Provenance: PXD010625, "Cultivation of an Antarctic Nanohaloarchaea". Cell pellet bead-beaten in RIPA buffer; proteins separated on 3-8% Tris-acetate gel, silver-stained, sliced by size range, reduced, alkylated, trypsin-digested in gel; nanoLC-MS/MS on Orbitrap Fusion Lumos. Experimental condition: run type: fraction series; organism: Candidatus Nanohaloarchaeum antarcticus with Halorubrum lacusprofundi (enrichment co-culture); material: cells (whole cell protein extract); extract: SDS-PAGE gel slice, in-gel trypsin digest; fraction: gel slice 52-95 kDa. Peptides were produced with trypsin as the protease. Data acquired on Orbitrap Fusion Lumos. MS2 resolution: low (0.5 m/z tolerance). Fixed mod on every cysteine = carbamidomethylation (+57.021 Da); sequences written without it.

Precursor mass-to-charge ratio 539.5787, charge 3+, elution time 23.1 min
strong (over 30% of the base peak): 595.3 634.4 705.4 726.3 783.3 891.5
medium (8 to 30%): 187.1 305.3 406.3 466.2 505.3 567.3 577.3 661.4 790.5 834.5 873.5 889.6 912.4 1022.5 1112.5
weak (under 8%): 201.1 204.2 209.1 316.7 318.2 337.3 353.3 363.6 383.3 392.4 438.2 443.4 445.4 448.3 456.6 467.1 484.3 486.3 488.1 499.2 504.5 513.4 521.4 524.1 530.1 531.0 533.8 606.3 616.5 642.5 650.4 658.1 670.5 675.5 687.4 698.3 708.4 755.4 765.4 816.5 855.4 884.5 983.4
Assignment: HAAGEEMGEAEVTTGK
Confidence in the match: 99%
Mods: none; Matched intensity: 78%; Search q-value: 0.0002; Precursor neutral mass: 1615.714 Da
Peak identities: {"y2": 204.2, "y3": 305.3, "y4": 406.3, "y5": 505.3, "y6": 634.4, "y7": 705.4, "y7^2": 353.3, "y8": 834.5, "y9": 891.5, "y10": 1022.5, "b2": 209.1, "b4": 337.3, "b5": 466.2, "b6": 595.3, "b7": 726.3, "b8": 783.3, "b8^2": 392.4, "b9": 912.4, "b10": 983.4, "b11": 1112.5, "b12^2": 606.3, "y2-NH3": 187.1, "y7-H2O": 687.4, "y8-H2O": 816.5, "y9-H2O": 873.5, "b6-H2O": 577.3, "b7-H2O": 708.4, "b8-H2O": 765.4, "a6 or y11-H2O^2": 567.3, "b5 iso1": 467.1}